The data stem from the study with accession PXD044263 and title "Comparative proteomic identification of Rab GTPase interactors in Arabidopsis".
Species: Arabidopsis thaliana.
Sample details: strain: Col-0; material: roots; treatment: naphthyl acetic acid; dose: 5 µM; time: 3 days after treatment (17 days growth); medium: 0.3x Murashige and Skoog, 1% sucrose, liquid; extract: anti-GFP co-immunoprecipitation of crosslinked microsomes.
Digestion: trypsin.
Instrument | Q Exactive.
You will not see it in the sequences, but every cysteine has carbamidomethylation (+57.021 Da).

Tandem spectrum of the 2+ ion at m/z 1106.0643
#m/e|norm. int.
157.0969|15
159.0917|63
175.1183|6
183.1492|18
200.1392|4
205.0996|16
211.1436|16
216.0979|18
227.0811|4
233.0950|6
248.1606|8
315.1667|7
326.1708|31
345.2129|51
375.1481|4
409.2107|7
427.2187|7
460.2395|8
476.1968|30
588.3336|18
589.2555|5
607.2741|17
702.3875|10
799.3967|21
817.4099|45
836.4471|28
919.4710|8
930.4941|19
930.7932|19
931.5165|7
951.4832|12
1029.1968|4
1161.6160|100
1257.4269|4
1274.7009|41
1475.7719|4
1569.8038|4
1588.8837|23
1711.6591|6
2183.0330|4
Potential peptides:
  TMWGFSQVLPIDTFKDPTK [0.99]
Mods: none
Mass error: +2.7 ppm
Share of listed intensity explained: 68%
Bonds covered: 10 of 18
Protein: MATH domain-containing protein (At3g20370, A0A384KW99)
Fragment ions:
1161.6160 → y10+
159.0917 → imm(W)
345.2129 → y3+
1274.7009 → y11+
326.1708 → PID internal
476.1968 → b4+
836.4471 → y7+
183.1492 → LP-CO internal
216.0979 → SQ internal
588.3336 → y5+
205.0996 → a2+
211.1436 → LP internal
951.4832 → y8+
702.3875 → PIDTFK internal
248.1606 → y2+
460.2395 → y4+
427.2187 → PIDT internal
315.1667 → SQV internal
233.0950 → b2+
375.1481 → MWG internal